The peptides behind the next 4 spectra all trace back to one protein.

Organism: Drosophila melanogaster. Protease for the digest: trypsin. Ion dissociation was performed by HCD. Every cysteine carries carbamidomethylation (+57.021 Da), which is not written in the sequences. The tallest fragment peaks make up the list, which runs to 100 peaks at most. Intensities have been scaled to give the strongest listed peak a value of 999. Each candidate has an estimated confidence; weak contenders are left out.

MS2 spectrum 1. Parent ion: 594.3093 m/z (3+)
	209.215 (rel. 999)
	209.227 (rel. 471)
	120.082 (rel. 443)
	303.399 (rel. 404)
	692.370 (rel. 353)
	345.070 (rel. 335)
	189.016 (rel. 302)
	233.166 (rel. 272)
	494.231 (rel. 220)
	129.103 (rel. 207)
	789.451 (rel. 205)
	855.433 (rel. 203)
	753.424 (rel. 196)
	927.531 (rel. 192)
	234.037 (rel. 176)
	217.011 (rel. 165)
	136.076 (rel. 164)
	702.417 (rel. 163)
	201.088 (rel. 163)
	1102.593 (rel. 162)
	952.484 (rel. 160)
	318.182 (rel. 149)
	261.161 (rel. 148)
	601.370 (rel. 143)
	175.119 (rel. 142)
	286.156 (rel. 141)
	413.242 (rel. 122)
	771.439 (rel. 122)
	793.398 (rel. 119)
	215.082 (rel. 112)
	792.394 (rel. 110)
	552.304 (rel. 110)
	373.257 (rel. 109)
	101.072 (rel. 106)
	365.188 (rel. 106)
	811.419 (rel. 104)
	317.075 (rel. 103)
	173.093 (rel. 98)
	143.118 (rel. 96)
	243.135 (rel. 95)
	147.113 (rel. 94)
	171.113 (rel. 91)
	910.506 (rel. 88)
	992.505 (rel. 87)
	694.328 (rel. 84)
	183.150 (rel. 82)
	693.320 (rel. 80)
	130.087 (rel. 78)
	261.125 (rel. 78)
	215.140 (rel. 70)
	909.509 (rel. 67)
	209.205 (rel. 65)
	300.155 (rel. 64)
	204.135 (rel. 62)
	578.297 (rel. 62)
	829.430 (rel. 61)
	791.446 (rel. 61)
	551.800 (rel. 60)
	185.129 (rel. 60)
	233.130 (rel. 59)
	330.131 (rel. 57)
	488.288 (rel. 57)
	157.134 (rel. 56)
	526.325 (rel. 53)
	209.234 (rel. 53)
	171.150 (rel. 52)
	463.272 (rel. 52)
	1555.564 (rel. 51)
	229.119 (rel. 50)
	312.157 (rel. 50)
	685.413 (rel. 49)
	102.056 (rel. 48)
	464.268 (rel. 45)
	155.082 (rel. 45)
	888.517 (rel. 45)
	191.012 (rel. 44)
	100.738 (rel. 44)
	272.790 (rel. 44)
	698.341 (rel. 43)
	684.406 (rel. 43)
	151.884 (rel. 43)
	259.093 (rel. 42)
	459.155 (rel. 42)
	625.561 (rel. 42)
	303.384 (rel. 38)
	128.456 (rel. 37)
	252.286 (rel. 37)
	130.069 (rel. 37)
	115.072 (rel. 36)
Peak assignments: 147.113 y1+; 365.188 y3+; 494.231 y4+; 692.370 y6+; 855.433 y7+; 952.484 y8+; 171.113 b2+; 413.242 b4+; 526.325 b5+; 829.430 b8+; 129.103 y1-H2O+; 130.087 y1-NH3+; 261.125 y2-NH3+; 811.419 b8-H2O+; 143.118 a2+; 102.056 immonium E; 136.076 immonium Y
Matches:
* IGIEITDSPYVVESMK, 99%

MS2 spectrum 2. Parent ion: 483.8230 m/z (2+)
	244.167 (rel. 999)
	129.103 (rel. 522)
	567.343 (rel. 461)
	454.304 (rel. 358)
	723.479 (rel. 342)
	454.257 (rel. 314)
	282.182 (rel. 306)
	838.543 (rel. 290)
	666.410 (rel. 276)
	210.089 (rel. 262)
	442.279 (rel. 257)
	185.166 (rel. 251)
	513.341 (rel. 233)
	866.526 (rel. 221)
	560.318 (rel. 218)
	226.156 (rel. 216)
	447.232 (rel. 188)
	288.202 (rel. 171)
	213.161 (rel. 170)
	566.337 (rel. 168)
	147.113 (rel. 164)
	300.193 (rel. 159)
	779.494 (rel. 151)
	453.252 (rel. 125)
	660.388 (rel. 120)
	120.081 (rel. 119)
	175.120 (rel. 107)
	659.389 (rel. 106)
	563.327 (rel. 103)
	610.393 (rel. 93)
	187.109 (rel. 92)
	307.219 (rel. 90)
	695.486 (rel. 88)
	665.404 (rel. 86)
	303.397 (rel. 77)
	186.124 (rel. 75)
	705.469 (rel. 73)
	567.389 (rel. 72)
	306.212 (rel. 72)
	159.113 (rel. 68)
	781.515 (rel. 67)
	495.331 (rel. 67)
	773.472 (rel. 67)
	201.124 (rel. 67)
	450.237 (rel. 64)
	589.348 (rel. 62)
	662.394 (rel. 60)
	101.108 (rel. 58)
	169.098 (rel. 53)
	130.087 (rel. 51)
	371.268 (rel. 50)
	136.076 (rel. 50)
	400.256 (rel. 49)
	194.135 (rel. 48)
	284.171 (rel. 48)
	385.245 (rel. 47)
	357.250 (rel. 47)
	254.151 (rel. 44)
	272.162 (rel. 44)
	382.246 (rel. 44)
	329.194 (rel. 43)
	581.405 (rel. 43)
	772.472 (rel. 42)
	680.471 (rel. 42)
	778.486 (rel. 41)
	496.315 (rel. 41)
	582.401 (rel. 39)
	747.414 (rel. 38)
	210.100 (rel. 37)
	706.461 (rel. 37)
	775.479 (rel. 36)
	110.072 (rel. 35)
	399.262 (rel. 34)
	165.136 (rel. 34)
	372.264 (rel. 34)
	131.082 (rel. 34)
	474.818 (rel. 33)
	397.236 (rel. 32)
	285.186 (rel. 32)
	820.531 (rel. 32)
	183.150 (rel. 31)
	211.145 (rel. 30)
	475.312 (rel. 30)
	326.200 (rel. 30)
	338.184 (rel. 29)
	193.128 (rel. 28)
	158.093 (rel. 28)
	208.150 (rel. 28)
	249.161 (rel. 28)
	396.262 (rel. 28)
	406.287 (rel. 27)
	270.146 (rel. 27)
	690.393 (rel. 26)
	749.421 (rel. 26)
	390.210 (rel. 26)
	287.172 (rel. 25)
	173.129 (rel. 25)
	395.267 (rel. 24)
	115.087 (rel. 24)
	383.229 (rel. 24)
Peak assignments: 147.113 y1+; 244.167 y2+; 357.250 y3+; 454.304 y4+; 567.389 y5+; 680.471 y6+; 781.515 y7+; 838.543 y8+; 186.124 b2+; 287.172 b3+; 400.256 b4+; 513.341 b5+; 610.393 b6+; 723.479 b7+; 820.531 b8+; 129.103 y1-H2O+; 130.087 y1-NH3+; 226.156 y2-H2O+; 169.098 b2-NH3+; 270.146 b3-NH3+; 382.246 b4-H2O+; 383.229 b4-NH3+; 495.331 b5-H2O+; 496.315 b5-NH3+; 705.469 b7-H2O+; 101.108 a1+; 372.264 a4+; 582.401 a6+; 695.486 a7+; 474.818 p-H2O++; 475.312 p-NH3++; 254.151 int(GTI-H2O); 272.162 int(GTI); 385.245 int(GTII)
Matches:
* KGTIIPLPK, 99%
Another precursor seems to contribute: ESGTFPGRI (2+, m/z 482.25): 288.202 y2+; 442.279 y4+; 589.348 y5+; 690.393 y6+; 747.414 y7+

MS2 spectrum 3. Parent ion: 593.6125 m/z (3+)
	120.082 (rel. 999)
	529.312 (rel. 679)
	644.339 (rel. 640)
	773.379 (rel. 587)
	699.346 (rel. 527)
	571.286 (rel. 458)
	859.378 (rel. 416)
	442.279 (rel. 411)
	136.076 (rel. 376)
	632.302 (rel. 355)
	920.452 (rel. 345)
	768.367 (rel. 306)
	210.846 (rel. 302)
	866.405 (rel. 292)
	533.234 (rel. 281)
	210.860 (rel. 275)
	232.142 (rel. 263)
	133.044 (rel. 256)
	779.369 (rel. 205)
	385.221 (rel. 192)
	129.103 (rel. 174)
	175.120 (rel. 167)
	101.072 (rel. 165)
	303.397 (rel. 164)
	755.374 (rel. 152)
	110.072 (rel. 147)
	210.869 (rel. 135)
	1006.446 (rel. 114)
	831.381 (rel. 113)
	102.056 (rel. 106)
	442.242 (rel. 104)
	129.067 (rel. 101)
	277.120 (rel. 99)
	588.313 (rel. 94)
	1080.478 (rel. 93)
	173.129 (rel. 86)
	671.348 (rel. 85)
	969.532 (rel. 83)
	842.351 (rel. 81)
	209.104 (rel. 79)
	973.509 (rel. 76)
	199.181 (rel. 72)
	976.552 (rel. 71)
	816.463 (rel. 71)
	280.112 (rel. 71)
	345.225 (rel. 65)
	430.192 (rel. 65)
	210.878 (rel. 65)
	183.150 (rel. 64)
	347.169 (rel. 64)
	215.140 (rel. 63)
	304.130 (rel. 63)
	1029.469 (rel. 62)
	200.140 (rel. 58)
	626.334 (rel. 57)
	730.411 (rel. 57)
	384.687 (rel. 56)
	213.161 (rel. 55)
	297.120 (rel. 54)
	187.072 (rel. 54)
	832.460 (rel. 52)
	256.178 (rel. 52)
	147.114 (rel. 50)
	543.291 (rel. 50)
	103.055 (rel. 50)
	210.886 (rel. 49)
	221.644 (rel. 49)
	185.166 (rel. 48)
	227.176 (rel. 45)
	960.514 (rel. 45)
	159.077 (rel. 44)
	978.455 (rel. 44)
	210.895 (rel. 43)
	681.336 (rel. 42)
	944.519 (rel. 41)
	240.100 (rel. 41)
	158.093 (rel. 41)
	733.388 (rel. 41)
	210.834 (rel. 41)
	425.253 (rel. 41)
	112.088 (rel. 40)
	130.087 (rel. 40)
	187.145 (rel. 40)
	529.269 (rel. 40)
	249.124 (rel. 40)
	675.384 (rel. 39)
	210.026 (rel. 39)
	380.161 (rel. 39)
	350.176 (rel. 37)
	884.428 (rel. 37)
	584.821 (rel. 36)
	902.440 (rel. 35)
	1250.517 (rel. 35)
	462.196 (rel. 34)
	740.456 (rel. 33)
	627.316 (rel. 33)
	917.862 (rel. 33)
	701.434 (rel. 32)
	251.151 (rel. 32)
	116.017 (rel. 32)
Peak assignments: 175.120 y1+; 232.142 y2+; 345.225 y3+; 442.279 y4+; 221.644 y4++; 529.312 y5+; 644.339 y6+; 773.379 y7+; 920.452 y8+; 1080.478 y9+; 256.178 b2+; 385.221 b3+; 442.242 b4+; 571.286 b5+; 699.346 b6+; 350.176 b6++; 859.378 b7+; 430.192 b7++; 1006.446 b8+; 1250.517 b10+; 158.093 y1-NH3+; 425.253 y4-NH3+; 626.334 y6-H2O+; 627.316 y6-NH3+; 755.374 y7-H2O+; 902.440 y8-H2O+; 681.336 b6-H2O+; 842.351 b7-NH3+; 543.291 a5+; 671.348 a6+; 831.381 a7+; 978.455 a8+; 159.077 int(EG-CO); 187.072 int(EG); 249.124 int(FE-CO); 277.120 int(FE); 101.072 immonium Q; 102.056 immonium E; 112.088 immonium R-NH3; 120.082 immonium F; 133.044 immonium C(cam)
Matches:
* RVEGEQCFEDSPIGR, 99%

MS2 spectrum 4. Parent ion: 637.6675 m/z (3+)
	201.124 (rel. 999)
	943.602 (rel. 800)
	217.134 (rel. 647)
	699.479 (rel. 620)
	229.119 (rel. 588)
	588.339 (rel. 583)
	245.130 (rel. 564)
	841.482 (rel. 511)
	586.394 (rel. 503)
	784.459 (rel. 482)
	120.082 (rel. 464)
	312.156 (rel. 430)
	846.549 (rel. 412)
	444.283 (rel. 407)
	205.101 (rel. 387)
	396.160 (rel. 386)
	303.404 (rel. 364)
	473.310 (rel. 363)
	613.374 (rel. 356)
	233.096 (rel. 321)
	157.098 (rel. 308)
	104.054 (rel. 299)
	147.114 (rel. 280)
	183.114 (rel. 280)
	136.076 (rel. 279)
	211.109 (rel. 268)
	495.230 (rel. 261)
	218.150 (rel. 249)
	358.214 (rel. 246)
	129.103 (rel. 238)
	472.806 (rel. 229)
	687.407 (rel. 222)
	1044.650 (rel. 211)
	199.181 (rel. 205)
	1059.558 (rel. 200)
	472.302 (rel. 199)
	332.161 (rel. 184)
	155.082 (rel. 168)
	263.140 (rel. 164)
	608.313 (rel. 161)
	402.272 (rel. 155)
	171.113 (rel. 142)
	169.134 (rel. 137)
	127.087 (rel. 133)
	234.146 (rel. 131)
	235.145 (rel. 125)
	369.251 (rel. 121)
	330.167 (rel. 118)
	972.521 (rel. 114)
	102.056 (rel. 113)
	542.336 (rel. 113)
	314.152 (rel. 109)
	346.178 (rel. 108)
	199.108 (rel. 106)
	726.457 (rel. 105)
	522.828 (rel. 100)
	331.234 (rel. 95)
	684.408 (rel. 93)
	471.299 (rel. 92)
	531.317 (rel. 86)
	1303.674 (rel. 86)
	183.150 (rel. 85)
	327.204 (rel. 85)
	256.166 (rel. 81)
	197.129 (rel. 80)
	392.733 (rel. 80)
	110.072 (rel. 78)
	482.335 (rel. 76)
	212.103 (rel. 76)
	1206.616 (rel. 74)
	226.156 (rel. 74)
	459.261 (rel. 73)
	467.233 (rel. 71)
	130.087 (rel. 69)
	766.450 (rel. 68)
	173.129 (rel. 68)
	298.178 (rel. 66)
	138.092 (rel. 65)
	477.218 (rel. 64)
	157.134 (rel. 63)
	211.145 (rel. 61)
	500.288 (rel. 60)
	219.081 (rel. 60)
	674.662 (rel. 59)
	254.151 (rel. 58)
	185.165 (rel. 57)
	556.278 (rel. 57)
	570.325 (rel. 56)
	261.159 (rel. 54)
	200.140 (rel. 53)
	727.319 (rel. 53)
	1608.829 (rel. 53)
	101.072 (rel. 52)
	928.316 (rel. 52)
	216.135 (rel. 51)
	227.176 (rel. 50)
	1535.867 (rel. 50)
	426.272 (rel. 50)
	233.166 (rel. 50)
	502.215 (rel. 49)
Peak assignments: 147.114 y1+; 234.146 y2+; 444.283 y4+; 531.317 y5+; 588.339 y6+; 687.407 y7+; 784.459 y8+; 392.733 y8++; 841.482 y9+; 972.521 y10+; 1059.558 y11+; 1206.616 y12+; 1303.674 y13+; 233.096 b2+; 396.160 b3+; 495.230 b4+; 608.313 b5+; 129.103 y1-H2O+; 130.087 y1-NH3+; 216.135 y2-H2O+; 426.272 y4-H2O+; 570.325 y6-H2O+; 766.450 y8-H2O+; 477.218 b4-H2O+; 205.101 a2+; 467.233 a4+; 254.151 int(GPV); 298.178 int(SPL); 314.152 int(PFS-H2O); 332.161 int(PFS); 358.214 int(IPF); 104.054 immonium M; 120.082 immonium F; 136.076 immonium Y
Matches:
* TMYVIPFSMGPVGSPLSK, 99%
Another precursor seems to contribute: EVTPFLLAAIAK (2+, m/z 636.88): 218.150 y2+; 229.119 b2+; 330.167 b3+; 331.234 y3+; 402.272 y4+; 473.310 y5+; 586.394 y6+; 699.479 y7+; 846.549 y8+; 943.602 y9+; 1044.650 y10+

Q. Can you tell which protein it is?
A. Phosphoenolpyruvate carboxykinase [GTP] (Pepck2, Q7JXB5).

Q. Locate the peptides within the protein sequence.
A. KGTIIPLPK (79-87), TMYVIPFSMGPVGSPLSK (155-172), IGIEITDSPYVVESMK (173-188), RVEGEQCFEDSPIGR (559-573).

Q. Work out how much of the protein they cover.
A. covered=58; length=638 residues; coverage=9%